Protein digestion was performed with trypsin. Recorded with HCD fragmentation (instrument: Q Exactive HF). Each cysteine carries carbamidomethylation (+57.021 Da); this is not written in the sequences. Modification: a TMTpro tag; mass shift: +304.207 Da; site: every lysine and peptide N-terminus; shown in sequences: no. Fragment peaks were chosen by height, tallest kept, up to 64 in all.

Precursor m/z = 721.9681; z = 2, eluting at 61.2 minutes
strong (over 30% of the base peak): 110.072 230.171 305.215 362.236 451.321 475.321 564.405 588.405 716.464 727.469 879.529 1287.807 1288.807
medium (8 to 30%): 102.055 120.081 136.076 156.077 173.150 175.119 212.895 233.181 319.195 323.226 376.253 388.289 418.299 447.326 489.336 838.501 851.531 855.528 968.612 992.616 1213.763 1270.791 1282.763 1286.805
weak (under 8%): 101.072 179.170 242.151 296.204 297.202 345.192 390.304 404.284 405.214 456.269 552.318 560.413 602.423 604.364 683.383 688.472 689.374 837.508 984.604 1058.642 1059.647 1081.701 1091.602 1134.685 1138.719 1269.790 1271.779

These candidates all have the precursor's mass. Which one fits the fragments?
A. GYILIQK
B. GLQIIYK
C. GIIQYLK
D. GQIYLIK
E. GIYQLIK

C. In terms of matched b and y ions, the counts are 4 for A, 8 for B, 12 for C, 6 for D and 8 for E.

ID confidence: confident, 99%
Annotation:
y1: 451.321
b2: 475.321
b4: 716.464
b3: 588.405
b1: 362.236
b5: 879.529
cleaved tag: 305.215
y2: 564.405
y3: 727.469
b6: 992.616
a2: 447.326
y4: 855.528
y4-17: 838.501
y5: 968.612
Imm-Y: 136.076
a5: 851.531
a3: 560.413
a4: 688.472
Imm-Q: 101.072
internal IQ: 242.151
internal IQY: 405.214
y6: 1081.701